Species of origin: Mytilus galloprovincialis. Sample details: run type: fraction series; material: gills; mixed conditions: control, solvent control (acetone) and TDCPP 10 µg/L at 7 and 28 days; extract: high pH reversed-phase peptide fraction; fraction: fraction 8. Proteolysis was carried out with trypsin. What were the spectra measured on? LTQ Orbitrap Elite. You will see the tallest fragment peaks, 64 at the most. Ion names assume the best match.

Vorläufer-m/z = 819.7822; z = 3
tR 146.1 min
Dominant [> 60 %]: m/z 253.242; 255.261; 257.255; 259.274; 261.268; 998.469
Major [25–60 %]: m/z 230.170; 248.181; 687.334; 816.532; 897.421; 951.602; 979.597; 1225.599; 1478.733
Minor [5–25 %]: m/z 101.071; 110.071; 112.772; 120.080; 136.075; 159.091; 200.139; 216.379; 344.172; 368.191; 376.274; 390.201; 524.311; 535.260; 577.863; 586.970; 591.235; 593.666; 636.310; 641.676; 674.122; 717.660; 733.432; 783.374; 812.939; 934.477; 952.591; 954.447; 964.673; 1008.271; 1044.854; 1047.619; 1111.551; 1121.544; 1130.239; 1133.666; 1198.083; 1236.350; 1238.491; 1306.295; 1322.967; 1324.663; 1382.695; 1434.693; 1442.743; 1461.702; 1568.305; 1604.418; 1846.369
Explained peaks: 535.26 y4 | 636.31 y5 +T | 783.37 y6 +F | 897.42 y7 +N | 998.47 y8 +T | 1111.55 y9 +I | 1225.60 y10 +N | 1324.66 y11 +V | 1478.73 y13 +PG | 816.53 b4 | 979.60 b5 +Y | 1133.67 b7 +PG | 344.17 y2-NH3 | 1461.70 y13-NH3 | 951.60 a5 | 368.19 internal PGVN | 120.08 immonium F | 136.08 immonium Y | 159.09 immonium W | 230.17 cleaved tag
Rank 1: (tmt)-K(tmt)TAGYPGVNITNFTSSWR
Conf.: 99%
PTMs: a TMT 6/10/11-plex tag on the N-terminus and a TMT 6/10/11-plex tag on K1 | Formula: C106[13C]8H175N27[15N]2O31 | Monoisotopic mass: 2456.3218 Da | Precursor mass error: +1.2 ppm | Cleavages seen: 10 of 17 | Source protein: Spectrin beta (MGAL_10B018928, A0A8B6F9T9)